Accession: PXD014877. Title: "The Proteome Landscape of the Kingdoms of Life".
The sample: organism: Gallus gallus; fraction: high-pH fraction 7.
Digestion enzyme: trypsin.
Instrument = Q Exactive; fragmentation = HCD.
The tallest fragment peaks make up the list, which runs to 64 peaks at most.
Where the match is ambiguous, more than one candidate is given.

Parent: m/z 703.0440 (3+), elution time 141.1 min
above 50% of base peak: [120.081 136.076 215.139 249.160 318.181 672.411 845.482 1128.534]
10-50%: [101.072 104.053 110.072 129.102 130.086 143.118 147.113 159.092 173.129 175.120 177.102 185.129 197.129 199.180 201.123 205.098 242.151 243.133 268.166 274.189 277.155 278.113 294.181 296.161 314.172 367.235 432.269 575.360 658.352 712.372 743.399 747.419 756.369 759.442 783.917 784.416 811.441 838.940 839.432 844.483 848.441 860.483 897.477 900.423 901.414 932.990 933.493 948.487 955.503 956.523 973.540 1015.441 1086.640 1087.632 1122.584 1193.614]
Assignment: ELAVQSTK[Carbamidomethyl]ADFTSPPALFK, 0.70; another sequence or form, 0.30
Observed mass: 2106.110 Da
Fragment matches:
- y1 +K, 147.113
- y2 +F, 294.181
- y5 +PAL, 575.360
- y6 +P, 672.411
- y7 +S, 759.442
- y8 +T, 860.483
- y10 +DF, 1122.584
- y11 +A, 1193.614
- y14²⁺ +STK[Carbamidomethyl], 783.917
- y16²⁺ +VQ, 897.477
- y17²⁺ +A, 932.990
- b2 +EL, 243.133
- b3 +A, 314.172
- y1-H2O, 129.102
- y1-NH3, 130.086
- y2-NH3, 277.155
- y15-H2O²⁺, 838.940
- y15-NH3²⁺, 839.432
- b3-H2O, 296.161
- a2, 215.139
- imm. Q, 101.072
- imm. F, 120.081
- y14²⁺+i, 784.416
- y17²⁺+i, 933.493